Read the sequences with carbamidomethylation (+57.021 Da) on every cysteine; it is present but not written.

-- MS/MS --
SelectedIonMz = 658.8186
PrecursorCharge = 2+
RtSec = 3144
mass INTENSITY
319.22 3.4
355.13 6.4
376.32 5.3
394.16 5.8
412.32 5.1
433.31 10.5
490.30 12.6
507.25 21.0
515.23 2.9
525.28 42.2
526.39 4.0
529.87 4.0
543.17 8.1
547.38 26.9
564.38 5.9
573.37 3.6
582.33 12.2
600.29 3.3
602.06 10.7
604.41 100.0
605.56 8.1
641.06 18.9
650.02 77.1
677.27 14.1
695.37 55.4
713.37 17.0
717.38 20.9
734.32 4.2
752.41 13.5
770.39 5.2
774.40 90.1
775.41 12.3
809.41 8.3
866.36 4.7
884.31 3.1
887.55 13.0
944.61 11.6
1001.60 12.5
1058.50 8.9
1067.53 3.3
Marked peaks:
319.22  y_3 +SGR
376.32  y_4 +G
433.31  y_5 +G
490.30  y_6 +G
547.38  y_7 +G
604.41  y_8 +G
717.38  y_9 +L
774.40  y_10 +G
887.55  y_11 +L
944.61  y_12 +G
1001.60  y_13 +G
1058.50  y_14 +G
529.87  y_14^2
573.37  y_15^2 +S
602.06  y_16^2 +G
543.17  b_8
600.29  b_9 +G
713.37  b_10 +L
770.39  b_11 +G
884.31  b_13 +GG
564.38  y_15-H2O^2
355.13  b_6-H2O
412.32  b_7-H2O
525.28  b_8-H2O
582.33  b_9-H2O
695.37  b_10-H2O
752.41  b_11-H2O
809.41  b_12-H2O
866.36  b_13-H2O
1067.53  b_16-H2O
515.23  a_8
650.02  precursor-H2O^2
526.39  b_8-H2O 13C
605.56  y_8 13C
775.41  y_10 13C
Candidate: GGGSGGGLGLGGGGGSGR (confidence 0.99)
Modified residues: none
Formula: C50H85N21O21
Mass error: -0.2 ppm
Matched intensity: 91%
Backbone bonds with an ion: 14 of 17
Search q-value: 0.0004
Source protein: Spider silk-constituting element SpiCE-NMi1 (SpiCE-NMi1, A0A8X6WI55)
Species: Trichonephila clavipes
Observed mass: 1315.623 Da

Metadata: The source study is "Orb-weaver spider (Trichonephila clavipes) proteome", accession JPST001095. Sample from Trichonephila clavipes. Recorded for this sample: material: dragline silk. Proteins were digested with trypsin. The spectra were recorded on LTQ Orbitrap. Expect fragment mass errors of up to 0.5 m/z.